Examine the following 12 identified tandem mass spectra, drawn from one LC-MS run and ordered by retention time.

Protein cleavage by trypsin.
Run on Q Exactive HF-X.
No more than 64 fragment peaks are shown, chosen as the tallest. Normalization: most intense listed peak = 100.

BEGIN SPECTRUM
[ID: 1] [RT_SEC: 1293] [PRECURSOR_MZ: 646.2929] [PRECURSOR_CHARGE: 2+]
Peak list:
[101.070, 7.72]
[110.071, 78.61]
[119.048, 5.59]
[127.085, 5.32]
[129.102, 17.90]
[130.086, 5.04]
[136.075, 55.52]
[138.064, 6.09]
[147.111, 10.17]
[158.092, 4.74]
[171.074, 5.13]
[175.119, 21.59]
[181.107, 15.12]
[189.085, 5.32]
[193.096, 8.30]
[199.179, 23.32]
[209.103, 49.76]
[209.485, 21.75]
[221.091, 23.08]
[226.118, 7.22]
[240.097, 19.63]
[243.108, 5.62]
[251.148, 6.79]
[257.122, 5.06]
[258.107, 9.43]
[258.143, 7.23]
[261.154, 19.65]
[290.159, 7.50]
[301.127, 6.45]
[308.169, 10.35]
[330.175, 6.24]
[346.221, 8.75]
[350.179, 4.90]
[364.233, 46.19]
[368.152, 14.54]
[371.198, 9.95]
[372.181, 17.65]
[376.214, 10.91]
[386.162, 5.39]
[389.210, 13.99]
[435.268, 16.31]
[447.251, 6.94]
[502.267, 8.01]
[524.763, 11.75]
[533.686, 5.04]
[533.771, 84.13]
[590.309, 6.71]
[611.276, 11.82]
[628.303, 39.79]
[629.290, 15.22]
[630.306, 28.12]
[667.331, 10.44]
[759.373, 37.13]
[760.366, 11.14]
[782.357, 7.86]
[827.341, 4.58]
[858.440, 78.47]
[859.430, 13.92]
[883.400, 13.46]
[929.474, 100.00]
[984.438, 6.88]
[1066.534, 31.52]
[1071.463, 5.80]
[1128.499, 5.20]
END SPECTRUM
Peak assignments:
147.111,y(1)
376.214,y(3)
447.251,y(4)
667.331,y(6)
782.357,y(7)
883.400,y(8)
1128.499,y(11)
221.091,b(2)
129.102,y(1)-H2O
130.086,y(1)-NH3
258.143,y(2)-NH3
193.096,a(2)
101.070,imm(Q)
136.075,imm(Y)
Possible identities:
1. YGSTTDGYATQK | probable, 90%
Precursor mass error: -1.2 ppm; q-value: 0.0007

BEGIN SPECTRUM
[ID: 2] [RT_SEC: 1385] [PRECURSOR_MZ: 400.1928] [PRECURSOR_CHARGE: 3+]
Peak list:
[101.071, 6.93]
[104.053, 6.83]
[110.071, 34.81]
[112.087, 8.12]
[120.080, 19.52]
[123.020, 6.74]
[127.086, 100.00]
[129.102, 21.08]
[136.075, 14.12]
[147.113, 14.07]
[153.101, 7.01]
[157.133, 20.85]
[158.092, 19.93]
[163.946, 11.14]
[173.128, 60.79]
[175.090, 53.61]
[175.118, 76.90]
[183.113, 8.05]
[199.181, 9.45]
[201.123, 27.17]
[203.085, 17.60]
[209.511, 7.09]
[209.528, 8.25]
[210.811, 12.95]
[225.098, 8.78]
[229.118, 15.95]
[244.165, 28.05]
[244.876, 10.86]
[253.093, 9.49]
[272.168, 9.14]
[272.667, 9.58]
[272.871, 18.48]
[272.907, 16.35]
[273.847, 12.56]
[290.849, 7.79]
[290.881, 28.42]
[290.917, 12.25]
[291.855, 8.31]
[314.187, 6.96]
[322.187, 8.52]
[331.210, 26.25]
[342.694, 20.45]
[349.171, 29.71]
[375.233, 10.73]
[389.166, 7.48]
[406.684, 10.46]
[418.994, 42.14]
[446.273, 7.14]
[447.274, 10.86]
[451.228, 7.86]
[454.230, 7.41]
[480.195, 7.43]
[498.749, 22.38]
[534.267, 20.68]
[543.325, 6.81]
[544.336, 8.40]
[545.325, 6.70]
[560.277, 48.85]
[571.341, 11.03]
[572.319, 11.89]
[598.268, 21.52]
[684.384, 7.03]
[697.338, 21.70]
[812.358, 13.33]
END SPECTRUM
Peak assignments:
175.118,y(1)
331.210,y(3)
560.277,y(6)
697.338,y(7)
349.171,y(7)^2+
812.358,y(8)
406.684,y(8)^2+
498.749,y(10)^2+
203.085,b(2)
158.092,y(1)-NH3
314.187,y(3)-NH3
454.230,y(9)-H2O^2+
175.090,a(2)
104.053,imm(M)
110.071,imm(H)
112.087,imm(R-NH3)
Possible identities:
1. AMALDHGGDGVR | confident, 99%
Precursor mass error: +0.4 ppm; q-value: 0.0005

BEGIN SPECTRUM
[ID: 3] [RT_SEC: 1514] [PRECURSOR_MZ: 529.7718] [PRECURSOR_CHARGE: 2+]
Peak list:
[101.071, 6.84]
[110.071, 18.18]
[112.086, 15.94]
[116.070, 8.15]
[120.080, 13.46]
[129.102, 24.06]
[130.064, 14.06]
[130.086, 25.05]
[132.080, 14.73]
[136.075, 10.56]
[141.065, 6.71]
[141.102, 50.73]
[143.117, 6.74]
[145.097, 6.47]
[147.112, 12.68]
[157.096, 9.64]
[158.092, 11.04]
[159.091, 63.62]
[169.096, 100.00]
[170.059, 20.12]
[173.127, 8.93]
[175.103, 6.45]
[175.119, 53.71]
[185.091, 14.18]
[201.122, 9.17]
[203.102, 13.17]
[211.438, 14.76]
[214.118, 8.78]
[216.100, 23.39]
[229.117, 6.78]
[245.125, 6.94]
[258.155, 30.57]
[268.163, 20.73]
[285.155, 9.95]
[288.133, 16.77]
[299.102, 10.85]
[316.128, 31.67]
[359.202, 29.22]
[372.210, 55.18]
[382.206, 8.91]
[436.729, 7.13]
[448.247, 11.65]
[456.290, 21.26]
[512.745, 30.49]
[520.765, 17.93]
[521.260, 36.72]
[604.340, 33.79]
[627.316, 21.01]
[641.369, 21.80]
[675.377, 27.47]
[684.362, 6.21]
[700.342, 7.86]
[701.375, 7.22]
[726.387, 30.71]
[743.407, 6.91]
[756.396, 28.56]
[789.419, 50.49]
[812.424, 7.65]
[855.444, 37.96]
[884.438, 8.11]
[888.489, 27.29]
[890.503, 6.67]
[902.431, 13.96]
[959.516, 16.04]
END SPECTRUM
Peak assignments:
175.119,y(1)
359.202,y(3)
258.155,y(4)^2+
743.407,y(6)
372.210,y(6)^2+
436.729,y(7)^2+
316.128,b(2)
700.342,b(5)
884.438,b(7)
158.092,y(1)-NH3
245.125,y(2)-NH3
627.316,y(5)-NH3
726.387,y(6)-NH3
855.444,y(7)-NH3
288.133,a(2)
520.765,precursor-H2O^2+
521.260,precursor-NH3^2+
112.086,imm(R-NH3)
159.091,imm(W)
Possible identities:
1. WEVERPSR | confident, 98%
Precursor mass error: -1.4 ppm; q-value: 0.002

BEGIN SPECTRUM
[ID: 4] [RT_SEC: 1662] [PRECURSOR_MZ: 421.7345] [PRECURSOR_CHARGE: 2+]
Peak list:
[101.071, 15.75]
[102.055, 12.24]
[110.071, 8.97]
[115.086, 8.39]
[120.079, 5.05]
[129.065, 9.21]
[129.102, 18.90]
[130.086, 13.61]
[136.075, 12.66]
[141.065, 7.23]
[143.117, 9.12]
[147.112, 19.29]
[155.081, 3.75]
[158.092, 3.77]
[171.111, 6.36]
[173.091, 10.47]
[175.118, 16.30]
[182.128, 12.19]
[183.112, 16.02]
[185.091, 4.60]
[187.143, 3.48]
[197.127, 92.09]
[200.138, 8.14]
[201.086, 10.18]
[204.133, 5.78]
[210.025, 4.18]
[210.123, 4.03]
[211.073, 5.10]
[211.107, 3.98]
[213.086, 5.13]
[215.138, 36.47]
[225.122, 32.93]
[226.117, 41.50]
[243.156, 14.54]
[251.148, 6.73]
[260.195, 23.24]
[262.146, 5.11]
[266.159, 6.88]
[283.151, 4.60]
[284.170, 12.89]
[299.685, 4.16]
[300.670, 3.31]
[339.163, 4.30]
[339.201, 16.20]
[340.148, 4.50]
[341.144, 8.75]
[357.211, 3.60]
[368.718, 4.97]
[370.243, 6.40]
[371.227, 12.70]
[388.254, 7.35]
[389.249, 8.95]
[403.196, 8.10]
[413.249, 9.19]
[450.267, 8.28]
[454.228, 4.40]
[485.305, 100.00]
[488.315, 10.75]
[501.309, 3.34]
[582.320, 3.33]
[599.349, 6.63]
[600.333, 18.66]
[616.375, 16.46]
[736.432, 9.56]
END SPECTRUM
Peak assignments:
147.112,y(1)
260.195,y(2)
388.254,y(3)
485.305,y(4)
243.156,y(4)^2+
600.333,y(5)
300.670,y(5)^2+
357.211,y(6)^2+
129.102,y(1)-H2O
130.086,y(1)-NH3
370.243,y(3)-H2O
371.227,y(3)-NH3
582.320,y(5)-H2O
225.122,b(2)-H2O
340.148,b(3)-H2O
102.055,a(1)
215.138,a(2)
339.201,int PQL
341.144,int DPQ
454.228,int LDPQ
101.071,imm(Q)
Possible identities:
1. ELDPQLK | confident, 99%
Precursor mass error: -0.1 ppm; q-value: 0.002

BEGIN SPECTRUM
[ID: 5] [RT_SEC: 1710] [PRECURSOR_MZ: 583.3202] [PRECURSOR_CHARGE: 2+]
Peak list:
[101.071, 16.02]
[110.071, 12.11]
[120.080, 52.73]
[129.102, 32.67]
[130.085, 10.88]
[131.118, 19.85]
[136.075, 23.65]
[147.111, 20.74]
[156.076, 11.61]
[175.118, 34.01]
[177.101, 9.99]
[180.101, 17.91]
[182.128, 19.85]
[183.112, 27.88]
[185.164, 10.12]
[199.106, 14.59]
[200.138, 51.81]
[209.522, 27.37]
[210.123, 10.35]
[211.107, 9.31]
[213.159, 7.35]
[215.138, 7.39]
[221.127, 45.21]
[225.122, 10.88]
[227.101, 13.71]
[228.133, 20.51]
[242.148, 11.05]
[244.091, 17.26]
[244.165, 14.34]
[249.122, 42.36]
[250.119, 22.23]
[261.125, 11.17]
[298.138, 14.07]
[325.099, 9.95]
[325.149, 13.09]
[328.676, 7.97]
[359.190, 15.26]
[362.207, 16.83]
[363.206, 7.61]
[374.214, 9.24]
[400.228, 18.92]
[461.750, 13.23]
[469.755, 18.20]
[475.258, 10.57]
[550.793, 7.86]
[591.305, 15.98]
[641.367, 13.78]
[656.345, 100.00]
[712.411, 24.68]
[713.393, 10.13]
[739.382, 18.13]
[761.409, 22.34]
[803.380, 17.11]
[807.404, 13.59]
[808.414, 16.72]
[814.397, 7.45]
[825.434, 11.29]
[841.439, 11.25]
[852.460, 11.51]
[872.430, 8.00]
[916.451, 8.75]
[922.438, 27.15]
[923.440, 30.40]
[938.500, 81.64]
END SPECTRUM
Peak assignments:
175.118,y(1)
400.228,y(3)
641.367,y(5)
712.411,y(6)
841.439,y(7)
938.500,y(8)
469.755,y(8)^2+
228.133,b(2)
210.123,b(2)-H2O
211.107,b(2)-NH3
101.071,a(1)
200.138,a(2)
298.138,int PEA
Possible identities:
1. QVPEALQPQR | confident, 99%
Precursor mass error: +0.6 ppm; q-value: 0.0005

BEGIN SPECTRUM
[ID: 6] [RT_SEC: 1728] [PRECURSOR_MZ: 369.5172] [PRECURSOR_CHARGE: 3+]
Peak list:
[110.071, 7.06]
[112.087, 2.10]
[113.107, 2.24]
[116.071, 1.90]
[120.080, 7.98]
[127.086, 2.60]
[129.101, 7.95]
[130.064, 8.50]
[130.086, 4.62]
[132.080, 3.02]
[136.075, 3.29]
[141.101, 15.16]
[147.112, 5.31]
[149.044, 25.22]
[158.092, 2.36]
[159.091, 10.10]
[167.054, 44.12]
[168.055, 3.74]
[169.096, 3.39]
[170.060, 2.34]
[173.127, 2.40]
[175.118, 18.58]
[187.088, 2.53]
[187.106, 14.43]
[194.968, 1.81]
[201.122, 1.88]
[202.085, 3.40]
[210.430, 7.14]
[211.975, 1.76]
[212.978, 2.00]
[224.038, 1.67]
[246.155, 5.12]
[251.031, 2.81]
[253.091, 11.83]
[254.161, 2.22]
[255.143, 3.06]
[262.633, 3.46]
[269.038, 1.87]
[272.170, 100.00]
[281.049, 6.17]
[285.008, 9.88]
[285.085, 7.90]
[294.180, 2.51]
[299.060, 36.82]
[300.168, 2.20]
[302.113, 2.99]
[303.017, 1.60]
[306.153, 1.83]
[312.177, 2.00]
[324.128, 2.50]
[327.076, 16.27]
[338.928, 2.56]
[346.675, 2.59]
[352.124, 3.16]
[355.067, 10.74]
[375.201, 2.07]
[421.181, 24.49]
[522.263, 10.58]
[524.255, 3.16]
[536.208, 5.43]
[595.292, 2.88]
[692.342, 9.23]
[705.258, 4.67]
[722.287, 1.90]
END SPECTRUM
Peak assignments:
175.118,y(1)
272.170,y(2)
524.255,y(4)
262.633,y(4)^2+
595.292,y(5)
692.342,y(6)
346.675,y(6)^2+
300.168,b(2)
158.092,y(1)-NH3
254.161,y(2)-H2O
255.143,y(2)-NH3
306.153,int PAH
324.128,int AHD
421.181,int DPAH
110.071,imm(H)
112.087,imm(R-NH3)
159.091,imm(W)
Possible identities:
1. IWDPAHDPR | confident, 99%
Precursor mass error: -0.7 ppm; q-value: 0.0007

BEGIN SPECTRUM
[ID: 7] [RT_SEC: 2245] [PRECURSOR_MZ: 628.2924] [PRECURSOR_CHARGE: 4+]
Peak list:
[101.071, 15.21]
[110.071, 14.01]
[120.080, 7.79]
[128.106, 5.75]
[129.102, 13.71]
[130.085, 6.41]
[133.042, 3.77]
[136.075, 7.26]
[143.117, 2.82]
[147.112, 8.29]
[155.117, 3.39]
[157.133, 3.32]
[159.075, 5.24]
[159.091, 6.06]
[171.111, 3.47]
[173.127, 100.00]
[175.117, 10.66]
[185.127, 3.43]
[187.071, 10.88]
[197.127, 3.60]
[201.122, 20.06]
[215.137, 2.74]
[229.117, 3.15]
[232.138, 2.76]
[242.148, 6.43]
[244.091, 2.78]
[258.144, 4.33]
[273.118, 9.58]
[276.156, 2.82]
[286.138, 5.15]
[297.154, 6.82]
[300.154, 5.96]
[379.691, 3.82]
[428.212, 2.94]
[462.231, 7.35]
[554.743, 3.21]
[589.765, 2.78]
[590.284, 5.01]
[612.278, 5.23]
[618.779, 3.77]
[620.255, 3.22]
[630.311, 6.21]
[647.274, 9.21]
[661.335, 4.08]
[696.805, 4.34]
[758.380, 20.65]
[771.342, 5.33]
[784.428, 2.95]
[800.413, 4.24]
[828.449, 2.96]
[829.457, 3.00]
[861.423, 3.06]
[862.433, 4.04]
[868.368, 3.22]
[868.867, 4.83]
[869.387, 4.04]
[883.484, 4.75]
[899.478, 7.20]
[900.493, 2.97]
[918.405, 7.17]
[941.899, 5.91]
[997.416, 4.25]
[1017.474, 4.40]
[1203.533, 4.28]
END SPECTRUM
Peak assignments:
147.112,y(1)
276.156,y(2)
462.231,y(3)
590.284,y(4)
661.335,y(5)
758.380,y(6)
379.691,y(6)^2+
918.405,y(7)
1017.474,y(8)
1203.533,y(10)
868.368,y(14)^2+
941.899,y(15)^2+
201.122,b(2)
129.102,y(1)-H2O
130.085,y(1)-NH3
258.144,y(2)-H2O
997.416,y(16)-NH3^2+
173.127,a(2)
157.133,int AL-CO
159.075,int DA-CO
185.127,int AL
187.071,int DA
229.117,int EV
242.148,int LQ
286.138,int VDA
297.154,int PAQ
300.154,int DAL
428.212,int DALQ
101.071,imm(Q)
110.071,imm(H)
120.080,imm(F)
133.042,imm(C(cam))
159.091,imm(W)
868.867,y(14)^2+ isotope
Possible identities:
1. TVDALQFHEEHGEVC(+57.02)PAQWEK | confident, 99%
Precursor mass error: +2.9 ppm; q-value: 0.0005

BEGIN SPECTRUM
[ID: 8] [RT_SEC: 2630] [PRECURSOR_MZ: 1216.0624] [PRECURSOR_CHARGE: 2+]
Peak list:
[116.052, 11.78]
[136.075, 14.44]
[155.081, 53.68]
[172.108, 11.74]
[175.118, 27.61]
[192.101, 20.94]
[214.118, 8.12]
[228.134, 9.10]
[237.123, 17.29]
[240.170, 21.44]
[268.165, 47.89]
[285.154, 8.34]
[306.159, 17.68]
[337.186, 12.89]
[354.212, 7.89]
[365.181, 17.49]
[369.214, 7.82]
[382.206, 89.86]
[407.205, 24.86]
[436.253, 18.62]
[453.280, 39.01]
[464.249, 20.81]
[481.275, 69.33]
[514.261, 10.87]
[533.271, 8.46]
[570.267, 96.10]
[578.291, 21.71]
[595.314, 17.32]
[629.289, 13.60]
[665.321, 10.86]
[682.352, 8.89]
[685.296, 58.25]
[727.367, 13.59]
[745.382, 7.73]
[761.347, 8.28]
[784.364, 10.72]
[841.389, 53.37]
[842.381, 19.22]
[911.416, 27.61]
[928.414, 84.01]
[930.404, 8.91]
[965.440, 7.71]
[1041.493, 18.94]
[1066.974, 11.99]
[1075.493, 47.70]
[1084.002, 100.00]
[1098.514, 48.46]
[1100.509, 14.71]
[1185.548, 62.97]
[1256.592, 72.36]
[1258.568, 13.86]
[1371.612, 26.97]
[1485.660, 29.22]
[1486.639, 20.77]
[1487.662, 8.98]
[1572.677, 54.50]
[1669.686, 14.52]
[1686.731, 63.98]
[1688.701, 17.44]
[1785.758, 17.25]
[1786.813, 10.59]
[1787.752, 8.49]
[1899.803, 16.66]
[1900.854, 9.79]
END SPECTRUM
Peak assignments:
175.118,y(1)
306.159,y(2)
407.205,y(3)
570.267,y(4)
685.296,y(5)
784.364,y(6)
841.389,y(7)
928.414,y(8)
1041.493,y(9)
1098.514,y(10)
1185.548,y(11)
1256.592,y(12)
1371.612,y(13)
1485.660,y(14)
1572.677,y(15)
1686.731,y(16)
1084.002,y(21)^2+
745.382,b(7)
1669.686,y(16)-NH3
1075.493,y(21)-NH3^2+
514.261,b(5)-H2O
629.289,b(6)-NH3
727.367,b(7)-H2O
237.123,a(2)
155.081,int PG
214.118,int NV
228.134,int LN
268.165,int PGL
285.154,int GLN
369.214,int TPGL
382.206,int PGLN
481.275,int PGLNV
595.314,int PGLNVN
136.075,imm(Y)
Possible identities:
1. YTPGLNVNSNDASGLSGVDYTMR | confident, 99%
Precursor mass error: -0.8 ppm; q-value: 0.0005

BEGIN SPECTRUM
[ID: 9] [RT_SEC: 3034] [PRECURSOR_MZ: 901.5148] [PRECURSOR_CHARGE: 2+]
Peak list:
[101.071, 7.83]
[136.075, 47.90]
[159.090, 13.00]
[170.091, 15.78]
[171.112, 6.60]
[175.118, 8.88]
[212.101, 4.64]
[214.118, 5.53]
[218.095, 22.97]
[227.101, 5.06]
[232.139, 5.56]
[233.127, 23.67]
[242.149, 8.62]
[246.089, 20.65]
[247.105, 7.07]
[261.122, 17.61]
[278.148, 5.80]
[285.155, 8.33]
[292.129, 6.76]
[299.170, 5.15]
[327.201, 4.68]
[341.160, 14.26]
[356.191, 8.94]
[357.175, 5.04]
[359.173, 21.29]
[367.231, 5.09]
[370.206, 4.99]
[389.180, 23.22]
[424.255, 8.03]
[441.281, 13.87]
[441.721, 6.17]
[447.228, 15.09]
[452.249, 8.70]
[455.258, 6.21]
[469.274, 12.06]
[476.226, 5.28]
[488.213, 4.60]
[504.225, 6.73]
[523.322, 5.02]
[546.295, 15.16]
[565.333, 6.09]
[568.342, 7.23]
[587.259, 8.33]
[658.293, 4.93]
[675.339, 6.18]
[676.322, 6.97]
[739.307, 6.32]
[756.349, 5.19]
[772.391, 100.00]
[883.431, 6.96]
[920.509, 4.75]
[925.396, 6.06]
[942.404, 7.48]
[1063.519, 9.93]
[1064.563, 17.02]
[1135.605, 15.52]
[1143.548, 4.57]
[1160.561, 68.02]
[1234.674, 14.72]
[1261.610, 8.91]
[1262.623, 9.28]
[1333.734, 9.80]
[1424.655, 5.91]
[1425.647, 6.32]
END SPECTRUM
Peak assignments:
452.249,y(4)
565.333,y(5)
920.509,y(9)
1064.563,y(11)
1135.605,y(12)
1234.674,y(13)
1333.734,y(14)
171.112,b(2)
242.149,b(3)
370.206,b(5)
469.274,b(6)
568.342,b(7)
441.281,a(6)
101.071,imm(Q)
Possible identities:
1. LGAAGVVVAGSGVQAIFGTK | probable, 90%
Precursor mass error: +2.9 ppm; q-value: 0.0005
Further peaks fit a co-eluting peptide: NMLENPGWYTAYTPYQPEVSQGR/3 at m/z 901.08, with y(1) 175.118, y(2) 232.139, b(2) 246.089, b(3) 359.173, y(4) 447.228, b(4) 488.213, y(5) 546.295, y(6) 675.339, y(7) 772.391, b(8) 942.404, y(10) 1160.561, y(11) 1261.610

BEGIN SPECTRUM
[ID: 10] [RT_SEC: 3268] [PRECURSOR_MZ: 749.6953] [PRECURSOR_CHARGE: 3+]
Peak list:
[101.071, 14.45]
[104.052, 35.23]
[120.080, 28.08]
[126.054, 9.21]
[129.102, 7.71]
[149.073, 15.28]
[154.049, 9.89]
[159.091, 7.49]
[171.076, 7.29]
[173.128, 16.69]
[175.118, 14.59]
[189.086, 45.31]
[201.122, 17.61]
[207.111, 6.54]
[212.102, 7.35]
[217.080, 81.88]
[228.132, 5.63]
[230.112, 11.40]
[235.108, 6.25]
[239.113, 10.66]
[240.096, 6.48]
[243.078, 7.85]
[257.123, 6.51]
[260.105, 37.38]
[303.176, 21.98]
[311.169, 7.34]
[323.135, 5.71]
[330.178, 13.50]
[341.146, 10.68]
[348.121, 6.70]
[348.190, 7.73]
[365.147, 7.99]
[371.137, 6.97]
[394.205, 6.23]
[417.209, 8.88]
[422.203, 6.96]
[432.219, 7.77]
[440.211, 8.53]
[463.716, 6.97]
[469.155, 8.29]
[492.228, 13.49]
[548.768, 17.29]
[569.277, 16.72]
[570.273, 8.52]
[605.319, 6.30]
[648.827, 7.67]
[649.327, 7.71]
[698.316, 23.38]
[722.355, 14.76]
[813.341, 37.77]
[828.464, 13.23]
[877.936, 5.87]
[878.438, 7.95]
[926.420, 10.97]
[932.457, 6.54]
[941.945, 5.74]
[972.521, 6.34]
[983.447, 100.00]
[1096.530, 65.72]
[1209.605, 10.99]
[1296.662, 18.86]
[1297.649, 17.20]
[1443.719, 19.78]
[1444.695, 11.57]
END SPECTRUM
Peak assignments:
175.118,y(1)
303.176,y(2)
432.219,y(3)
569.277,y(4)
698.316,y(5)
813.341,y(6)
926.420,y(7)
463.716,y(7)^2+
983.447,y(8)
492.228,y(8)^2+
1096.530,y(9)
548.768,y(9)^2+
1209.605,y(10)
605.319,y(10)^2+
1296.662,y(11)
648.827,y(11)^2+
1443.719,y(12)
722.355,y(12)^2+
217.080,b(2)
348.121,b(3)
341.146,y(5)-NH3^2+
877.936,y(15)-NH3^2+
189.086,a(2)
173.128,int TV-CO
201.122,int TV
207.111,int FS-CO
212.102,int QT-H2O
230.112,int QT
235.108,int FS
257.123,int QQ
260.105,int MQ
330.178,int TVF-H2O
348.190,int TVF
101.071,imm(Q)
104.052,imm(M)
120.080,imm(F)
649.327,y(11)^2+ isotope
878.438,y(15)-NH3^2+ isotope
Possible identities:
1. SEMQQTVFSILGIDEHEQR | confident, 99%
Precursor mass error: +0.1 ppm; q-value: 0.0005

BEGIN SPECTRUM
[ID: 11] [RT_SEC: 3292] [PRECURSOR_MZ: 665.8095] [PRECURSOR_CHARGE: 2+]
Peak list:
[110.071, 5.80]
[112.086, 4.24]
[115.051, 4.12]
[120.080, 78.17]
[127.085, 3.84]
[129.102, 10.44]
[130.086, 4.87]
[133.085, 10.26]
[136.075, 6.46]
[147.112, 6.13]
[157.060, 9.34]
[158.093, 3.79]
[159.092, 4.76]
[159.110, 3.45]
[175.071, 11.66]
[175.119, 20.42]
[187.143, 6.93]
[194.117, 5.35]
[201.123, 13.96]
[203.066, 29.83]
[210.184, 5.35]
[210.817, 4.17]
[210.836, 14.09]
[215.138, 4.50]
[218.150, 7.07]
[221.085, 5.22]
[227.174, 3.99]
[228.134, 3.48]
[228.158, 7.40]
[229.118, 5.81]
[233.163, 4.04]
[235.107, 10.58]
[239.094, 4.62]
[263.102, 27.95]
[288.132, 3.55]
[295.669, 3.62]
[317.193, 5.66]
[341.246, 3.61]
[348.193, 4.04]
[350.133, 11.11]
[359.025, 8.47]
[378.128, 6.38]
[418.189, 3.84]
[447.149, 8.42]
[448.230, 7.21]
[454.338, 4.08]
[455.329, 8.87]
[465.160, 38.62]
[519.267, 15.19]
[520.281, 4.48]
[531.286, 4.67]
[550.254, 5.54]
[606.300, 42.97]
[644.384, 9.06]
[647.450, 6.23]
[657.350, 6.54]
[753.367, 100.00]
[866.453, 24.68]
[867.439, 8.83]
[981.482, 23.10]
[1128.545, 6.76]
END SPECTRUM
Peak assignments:
175.119,y(1)
317.193,y(3)
448.230,y(4)
519.267,y(5)
606.300,y(6)
753.367,y(7)
866.453,y(8)
981.482,y(9)
1128.545,y(10)
203.066,b(2)
350.133,b(3)
465.160,b(4)
158.093,y(1)-NH3
447.149,b(4)-H2O
175.071,a(2)
201.123,int DI-CO
229.118,int DI
235.107,int FS
263.102,int DF
348.193,int IFS
378.128,int DFD
112.086,imm(R-NH3)
120.080,imm(F)
Possible identities:
1. SDFDIFSAMAAR | confident, 99%
Precursor mass error: +1.6 ppm; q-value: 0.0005

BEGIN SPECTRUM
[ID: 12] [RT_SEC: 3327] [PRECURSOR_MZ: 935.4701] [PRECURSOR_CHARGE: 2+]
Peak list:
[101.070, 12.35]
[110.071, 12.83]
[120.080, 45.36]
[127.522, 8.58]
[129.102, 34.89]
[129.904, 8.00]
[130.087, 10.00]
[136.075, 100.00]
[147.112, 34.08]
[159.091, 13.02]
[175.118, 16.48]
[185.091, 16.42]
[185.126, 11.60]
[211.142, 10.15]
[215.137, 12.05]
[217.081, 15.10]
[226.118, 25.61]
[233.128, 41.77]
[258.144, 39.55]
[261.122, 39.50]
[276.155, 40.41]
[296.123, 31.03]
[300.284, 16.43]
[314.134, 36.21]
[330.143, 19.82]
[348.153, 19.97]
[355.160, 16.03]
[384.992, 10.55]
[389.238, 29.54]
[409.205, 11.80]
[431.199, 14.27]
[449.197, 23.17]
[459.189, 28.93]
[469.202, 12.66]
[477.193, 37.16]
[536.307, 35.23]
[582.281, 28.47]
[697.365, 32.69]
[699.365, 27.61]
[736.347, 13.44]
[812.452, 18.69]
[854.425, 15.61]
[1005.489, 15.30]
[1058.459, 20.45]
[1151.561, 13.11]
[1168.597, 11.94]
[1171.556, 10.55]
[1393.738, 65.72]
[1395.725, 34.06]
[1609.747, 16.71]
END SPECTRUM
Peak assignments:
147.112,y(1)
276.155,y(2)
389.238,y(3)
536.307,y(4)
699.365,y(5)
812.452,y(6)
1393.738,y(11)
697.365,y(11)^2+
261.122,b(2)
348.153,b(3)
477.193,b(4)
1058.459,b(9)
1171.556,b(10)
129.102,y(1)-H2O
130.087,y(1)-NH3
258.144,y(2)-H2O
330.143,b(3)-H2O
459.189,b(4)-H2O
233.128,a(2)
449.197,a(4)
185.091,int PS
217.081,int SE
226.118,int PQ
296.123,int PSE-H2O
314.134,int PSE
355.160,int EPQ
469.202,int PQEN
101.070,imm(Q)
120.080,imm(F)
136.075,imm(Y)
Possible identities:
1. YPSEPQENILYFIEK | confident, 98%
Precursor mass error: +3.2 ppm; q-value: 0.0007